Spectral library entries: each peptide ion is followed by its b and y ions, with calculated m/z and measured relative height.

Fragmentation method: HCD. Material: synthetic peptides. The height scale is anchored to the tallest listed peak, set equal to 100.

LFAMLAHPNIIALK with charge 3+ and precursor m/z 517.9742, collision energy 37
147.113;51.0 = y1
260.197;31.0 = y2
261.160;39.0 = b2
331.234;30.0 = y3
332.197;11.0 = b3
384.753;5.0 = y7²⁺
453.282;21.0 = y8²⁺
463.237;4.0 = b4
488.801;7.0 = y9²⁺
498.260;3.0 = b9²⁺
545.343;10.0 = y10²⁺
557.402;5.0 = y5
610.863;10.0 = y11²⁺
646.381;31.0 = y12²⁺
671.445;9.0 = y6
719.916;4.0 = y13²⁺
768.498;100.0 = y7
905.557;18.0 = y8
976.594;16.0 = y9
995.513;9.0 = b9
1089.678;9.0 = y10
1108.597;5.0 = b10
1220.718;2.0 = y11
1292.718;1.0 = b12

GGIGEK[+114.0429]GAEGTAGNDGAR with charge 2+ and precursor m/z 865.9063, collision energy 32
175.119;5.0 = y1
228.134;3.0 = b3
246.156;1.0 = y2
285.156;4.0 = b4
303.178;29.0 = y3
414.198;5.0 = b5
418.204;4.0 = y4
532.247;3.0 = y5
589.269;17.0 = y6
656.336;14.0 = b6
659.311;14.0 = y13²⁺
660.306;16.0 = y7
713.358;4.0 = b7
714.821;2.0 = b15²⁺
723.832;3.0 = y14²⁺
743.332;5.0 = b16²⁺
752.343;12.0 = y15²⁺
761.354;8.0 = y8
784.395;5.0 = b8
808.885;20.0 = y16²⁺
818.375;49.0 = y9
837.396;4.0 = y17²⁺
913.437;5.0 = b9
947.418;33.0 = y10
970.459;2.0 = b10
1018.455;24.0 = y11
1071.506;1.0 = b11
1075.476;100.0 = y12
1142.544;2.0 = b12
1317.614;18.0 = y13
1428.635;2.0 = b15
1446.657;4.0 = y14
1503.678;5.0 = y15

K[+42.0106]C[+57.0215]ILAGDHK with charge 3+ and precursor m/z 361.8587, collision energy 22
142.589;3.0 = y2²⁺
147.113;2.0 = y1
228.614;7.0 = y4²⁺
264.132;21.0 = y5²⁺
279.159;5.0 = b4²⁺
284.172;19.0 = y2
314.678;2.0 = b5²⁺
320.674;3.0 = y6²⁺
331.143;19.0 = b2
377.216;2.0 = y7²⁺
399.199;3.0 = y3
444.228;100.0 = b3
456.220;54.0 = y4
457.232;13.0 = y8²⁺
469.232;1.0 = b8²⁺
527.257;76.0 = y5
557.312;36.0 = b4
628.349;1.0 = b5
640.341;6.0 = y6

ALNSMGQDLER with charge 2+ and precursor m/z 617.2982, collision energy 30
175.119;8.0 = y1
185.128;26.0 = b2
299.171;10.0 = b3
304.162;6.0 = y2
386.203;9.0 = b4
417.246;10.0 = y3
424.700;2.0 = y7²⁺
468.216;1.0 = y8²⁺
517.244;2.0 = b5
525.238;2.0 = y9²⁺
532.273;12.0 = y4
581.780;1.0 = y10²⁺
660.331;10.0 = y5
717.353;100.0 = y6
848.393;44.0 = y7
935.425;50.0 = y8
1049.468;55.0 = y9

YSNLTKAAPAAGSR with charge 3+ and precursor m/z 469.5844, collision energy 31
175.119;5.0 = y1
195.608;2.0 = y4²⁺
251.103;16.0 = b2
262.151;1.0 = y2
279.653;61.0 = y6²⁺
315.172;7.0 = y7²⁺
319.172;18.0 = y3
365.146;7.0 = b3
389.708;2.0 = b7²⁺
390.210;44.0 = y4
414.738;12.0 = y9²⁺
461.247;45.0 = y5
465.262;16.0 = y10²⁺
478.230;4.0 = b4
509.272;2.0 = b10²⁺
521.804;9.0 = y11²⁺
558.299;100.0 = y6
578.825;30.0 = y12²⁺
622.341;52.0 = y13²⁺
629.337;29.0 = y7
700.374;55.0 = y8
707.372;2.0 = b6
778.409;10.0 = b7
828.469;16.0 = y9
849.446;13.0 = b8
929.516;14.0 = y10
1017.536;1.0 = b10

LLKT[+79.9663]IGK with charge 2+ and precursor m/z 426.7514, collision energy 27
147.113;14.0 = y1
204.134;19.0 = y2
227.175;38.0 = b2
313.667;11.0 = y5²⁺
317.218;20.0 = y3
355.270;9.0 = b3
370.209;37.0 = y6²⁺
498.232;9.0 = y4
536.284;4.0 = b4
626.327;100.0 = y5
706.390;1.0 = b6
739.411;57.0 = y6

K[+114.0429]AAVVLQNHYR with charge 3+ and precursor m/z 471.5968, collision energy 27
175.119;9.0 = y1
238.124;6.0 = y3²⁺
295.146;5.0 = y4²⁺
314.182;12.0 = b2
338.182;17.0 = y2
348.724;2.0 = b6²⁺
359.175;8.0 = y5²⁺
385.219;13.0 = b3
412.753;1.0 = b7²⁺
415.717;26.0 = y6²⁺
465.251;38.0 = y7²⁺
475.241;21.0 = y3
484.288;22.0 = b4
514.785;27.0 = y8²⁺
538.304;3.0 = b9²⁺
550.304;100.0 = y9²⁺
583.356;38.0 = b5
585.823;53.0 = y10²⁺
589.284;52.0 = y4
696.440;13.0 = b6
717.343;45.0 = y5
824.499;3.0 = b7
830.427;32.0 = y6
929.495;17.0 = y7
938.542;1.0 = b8
1028.564;2.0 = y8
1099.601;2.0 = y9
1170.638;2.0 = y10

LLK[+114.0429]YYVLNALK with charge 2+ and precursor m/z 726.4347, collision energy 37
147.113;34.0 = y1
227.175;15.0 = b2
260.197;26.0 = y2
331.234;24.0 = y3
445.277;49.0 = y4
469.313;67.0 = b3
558.361;57.0 = y5
613.351;12.0 = y9²⁺
632.377;8.0 = b4
657.429;34.0 = y6
795.440;6.0 = b5
820.493;89.0 = y7
894.508;12.0 = b6
983.556;100.0 = y8
1225.694;23.0 = y9

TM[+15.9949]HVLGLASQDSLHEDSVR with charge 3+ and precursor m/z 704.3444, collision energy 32
175.119;27.0 = y1
249.090;13.0 = b2
274.187;5.0 = y2
361.219;40.0 = y3
371.678;36.0 = y6²⁺
386.149;55.0 = b3
428.220;9.0 = y7²⁺
471.736;15.0 = y8²⁺
476.246;25.0 = y4
485.218;33.0 = b4
529.249;8.0 = y9²⁺
593.278;5.0 = y10²⁺
598.302;16.0 = b5
605.289;47.0 = y5
636.794;40.0 = y11²⁺
655.323;10.0 = b6
672.313;39.0 = y12²⁺
728.855;13.0 = y13²⁺
742.348;70.0 = y6
753.872;4.0 = b14²⁺
757.366;68.0 = y14²⁺
768.407;9.0 = b7
813.908;100.0 = y15²⁺
839.444;10.0 = b8
855.432;24.0 = y7
863.442;31.0 = y16²⁺
931.971;37.0 = y17²⁺
942.464;45.0 = y8
1057.491;43.0 = y9
1169.562;4.0 = b11
1185.549;20.0 = y10
1272.582;29.0 = y11
1343.619;20.0 = y12
1513.724;6.0 = y14
1626.808;9.0 = y15

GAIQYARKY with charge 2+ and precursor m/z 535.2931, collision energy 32
129.066;8.0 = b2
182.081;4.0 = y1
242.150;51.0 = b3
310.176;8.0 = y2
350.692;2.0 = y5²⁺
370.208;7.0 = b4
414.722;20.0 = y6²⁺
444.756;1.0 = b8²⁺
466.277;10.0 = y3
471.264;47.0 = y7²⁺
506.782;11.0 = y8²⁺
533.272;3.0 = b5
537.314;41.0 = y4
604.309;1.0 = b6
700.378;100.0 = y5
760.410;5.0 = b7
828.436;94.0 = y6
888.505;3.0 = b8
941.520;12.0 = y7

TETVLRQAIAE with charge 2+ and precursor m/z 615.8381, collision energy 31
148.060;52.0 = y1
219.098;95.0 = y2
231.098;64.0 = b2
332.145;16.0 = b3
414.732;21.0 = b7²⁺
431.214;5.0 = b4
450.251;30.0 = b8²⁺
687.378;20.0 = y6
700.399;16.0 = b6
800.462;38.0 = y7
828.457;15.0 = b7
899.495;100.0 = b8
1000.579;80.0 = y9
1012.579;78.0 = b9
1083.616;20.0 = b10

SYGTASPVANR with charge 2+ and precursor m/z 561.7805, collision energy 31
175.119;10.0 = y1
251.103;27.0 = b2
278.664;6.0 = y5²⁺
289.162;4.0 = y2
308.124;17.0 = b3
322.180;2.0 = y6²⁺
360.199;6.0 = y3
409.172;5.0 = b4
459.267;4.0 = y4
480.209;2.0 = b5
556.320;87.0 = y5
643.352;74.0 = y6
714.389;61.0 = y7
815.437;23.0 = y8
872.458;100.0 = y9